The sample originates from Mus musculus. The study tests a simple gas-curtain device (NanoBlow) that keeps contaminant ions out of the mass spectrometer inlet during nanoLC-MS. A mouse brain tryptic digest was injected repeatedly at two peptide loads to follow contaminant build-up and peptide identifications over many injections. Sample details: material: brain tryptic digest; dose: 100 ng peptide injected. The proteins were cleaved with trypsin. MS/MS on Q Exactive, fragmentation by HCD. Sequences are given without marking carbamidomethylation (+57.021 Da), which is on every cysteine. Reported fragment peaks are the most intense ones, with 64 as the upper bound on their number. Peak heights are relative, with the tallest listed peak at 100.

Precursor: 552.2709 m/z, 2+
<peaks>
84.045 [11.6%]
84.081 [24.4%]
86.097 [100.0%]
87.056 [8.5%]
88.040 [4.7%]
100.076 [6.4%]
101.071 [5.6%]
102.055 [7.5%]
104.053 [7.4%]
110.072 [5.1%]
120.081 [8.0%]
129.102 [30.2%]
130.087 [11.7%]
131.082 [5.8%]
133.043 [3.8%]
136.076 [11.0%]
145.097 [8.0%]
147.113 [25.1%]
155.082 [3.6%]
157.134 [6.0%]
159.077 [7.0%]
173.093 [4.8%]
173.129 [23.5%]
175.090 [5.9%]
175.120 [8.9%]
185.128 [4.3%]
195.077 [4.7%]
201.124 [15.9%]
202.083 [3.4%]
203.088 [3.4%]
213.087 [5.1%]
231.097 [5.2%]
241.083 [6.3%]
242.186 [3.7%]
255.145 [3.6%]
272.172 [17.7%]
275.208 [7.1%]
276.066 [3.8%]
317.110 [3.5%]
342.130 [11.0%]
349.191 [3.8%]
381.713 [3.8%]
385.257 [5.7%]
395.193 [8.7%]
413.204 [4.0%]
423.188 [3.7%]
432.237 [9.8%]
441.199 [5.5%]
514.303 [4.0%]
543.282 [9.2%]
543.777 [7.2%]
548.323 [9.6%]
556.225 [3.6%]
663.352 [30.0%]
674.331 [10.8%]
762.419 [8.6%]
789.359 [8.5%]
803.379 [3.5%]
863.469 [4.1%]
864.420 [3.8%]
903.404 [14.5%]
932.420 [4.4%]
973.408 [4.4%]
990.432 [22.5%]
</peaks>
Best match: Q(-nh3)ETVDCLKK [75%]
Identified fragments: 86.097 [imm(L/I)], 129.102 [y1-H2O], 663.352 [y5], 147.113 [y1], 84.081 [imm(K-NH3)], 173.129 [int. TV-CO], 201.124 [int. TV], 130.087 [y1-NH3], 84.045 [a1], 342.130 [b3], 432.237 [y7 2+], 548.323 [y4], 762.419 [y6], 102.055 [imm(E)], 275.208 [y2], 241.083 [b2], 441.199 [b4], 231.097 [int. ET], 213.087 [a2], 88.040 [imm(D)], 863.469 [y7], 413.204 [a4], 133.043 [imm(C(cam))], 381.713 [y6 2+], 276.066 [int. DC], 242.186 [int. LK], 423.188 [b4-H2O], 556.225 [b5]